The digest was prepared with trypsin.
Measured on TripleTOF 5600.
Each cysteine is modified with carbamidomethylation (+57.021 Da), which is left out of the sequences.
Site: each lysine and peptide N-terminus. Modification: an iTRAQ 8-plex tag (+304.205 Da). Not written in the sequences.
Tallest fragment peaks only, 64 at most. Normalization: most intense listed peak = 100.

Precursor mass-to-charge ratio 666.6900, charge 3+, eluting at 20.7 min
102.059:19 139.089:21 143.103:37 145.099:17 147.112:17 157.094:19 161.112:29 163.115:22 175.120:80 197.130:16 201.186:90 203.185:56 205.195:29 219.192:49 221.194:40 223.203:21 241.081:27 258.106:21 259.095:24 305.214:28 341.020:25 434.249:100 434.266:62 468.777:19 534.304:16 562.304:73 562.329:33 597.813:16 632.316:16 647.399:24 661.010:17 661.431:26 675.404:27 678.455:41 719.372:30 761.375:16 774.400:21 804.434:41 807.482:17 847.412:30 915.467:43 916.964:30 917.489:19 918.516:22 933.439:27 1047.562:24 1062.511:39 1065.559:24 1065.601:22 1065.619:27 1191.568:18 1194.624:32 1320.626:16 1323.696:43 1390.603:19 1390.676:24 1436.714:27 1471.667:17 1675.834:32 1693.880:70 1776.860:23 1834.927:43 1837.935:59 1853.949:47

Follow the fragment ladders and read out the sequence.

A precursor at m/z 666.6900 with charge 3+ means a neutral mass of 1997.048 Da.

The y ladder begins at 19.018 (water plus a proton) and is read from the C-terminus:
y1 175.120: +156.102 = R
y3 678.455: +503.335 = tentatively A + K(+304.21), order unknown
y 1065.601: +387.146 = an unread stretch
y 1194.624: +129.023 = E
Remaining mass between the last y ion and MH+: 803.43 = an unread stretch

The b-ion series, read from the N-terminus, with a start of 1.007 (one proton):
b1 434.249: +433.242 = E with the terminal +304.21
b2 562.304: +128.055 = Q
b3 675.404: +113.100 = L/I
b4 804.434: +129.030 = E
b6 1062.511: +258.077 = a gap consistent with E + E
b7 1191.568: +129.057 = E
b8 1320.626: +129.058 = E
Interval from the last b ion to the full peptide (MH+ less H2O): 659.42 = an unread stretch

Joining the ladders at b 1062.511 and y 1065.601: 129.05 = E

These singly charged ions give only part of the sequence: EQLEEEEE<gap 503.335>R. Read L as L or I.

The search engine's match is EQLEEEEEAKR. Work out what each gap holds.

503.335: AK(itraq8), 503.337 by calculation
Total: 1997.053 Da calculated, 1997.048 Da from the precursor.

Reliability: high, 99%
Assignments: 175.120 = y1, 305.214 = tag ion, 434.249 = b1, 468.777 = y5(2+), 562.304 = b2, 597.813 = y7(2+), 647.399 = a3, 661.010 = parent-17(3+), 661.431 = y3-17, 675.404 = b3, 678.455 = y3, 774.400 = y10-17(2+), 804.434 = b4, 915.467 = b5-18, 918.516 = y5-18, 1047.562 = y6-18, 1062.511 = b6, 1065.601 = y6, 1191.568 = b7, 1194.624 = y7, 1320.626 = b8